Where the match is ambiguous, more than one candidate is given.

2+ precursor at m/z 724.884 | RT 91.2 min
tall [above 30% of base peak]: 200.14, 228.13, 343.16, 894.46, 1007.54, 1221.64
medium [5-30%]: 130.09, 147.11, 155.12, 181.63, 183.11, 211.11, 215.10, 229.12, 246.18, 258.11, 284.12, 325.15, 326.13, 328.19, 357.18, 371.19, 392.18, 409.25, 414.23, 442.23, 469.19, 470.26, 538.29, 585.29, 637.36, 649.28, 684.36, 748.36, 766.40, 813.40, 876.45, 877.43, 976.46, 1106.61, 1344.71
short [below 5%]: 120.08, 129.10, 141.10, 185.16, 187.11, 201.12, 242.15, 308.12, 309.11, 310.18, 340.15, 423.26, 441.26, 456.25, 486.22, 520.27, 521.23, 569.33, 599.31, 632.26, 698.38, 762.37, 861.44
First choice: NLDVIQEVEYVK, 0.99
Matched intensity: 82%
Observed mass: 1447.753 Da
Peptide ends: one end was not made by the enzyme
Interpreted peaks:
| m/z | ion |
|---|---|
| 129.10 | y1-H2O |
| 130.09 | y1-NH3 |
| 147.11 | y1 |
| 187.11 | internal DV-CO |
| 200.14 | a2 |
| 201.12 | internal LD-CO |
| 211.11 | b2-NH3 |
| 215.10 | internal DV |
| 228.13 | b2 |
| 229.12 | internal LD |
| 242.15 | internal IQ |
| 246.18 | y2 |
| 258.11 | internal QE |
| 325.15 | b3-H2O |
| 326.13 | b3-NH3 |
| 328.19 | internal LDV |
| 343.16 | b3 |
| 357.18 | internal QEV |
| 371.19 | internal IQE |
| 392.18 | internal VEY |
| 409.25 | y3 |
| 414.23 | a4 |
| 442.23 | b4 |
| 470.26 | internal VIQE |
| 486.22 | internal QEVE |
| 520.27 | y4-H2O |
| 521.23 | internal EVEY |
| 538.29 | y4 |
| 637.36 | y5 |
| 766.40 | y6 |
| 876.45 | y7-H2O |
| 877.43 | y7-NH3 |
| 894.46 | y7 |
| 1007.54 | y8 |
| 1106.61 | y9 |
| 1221.64 | y10 |

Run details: Sample species: Arabidopsis thaliana. The sample: genotype: DCS2 overexpression (YFP tag); treatment: immunoprecipitation bait DCS2 (YFP tag). The digest was prepared with trypsin. Instrument: Orbitrap Fusion, HCD.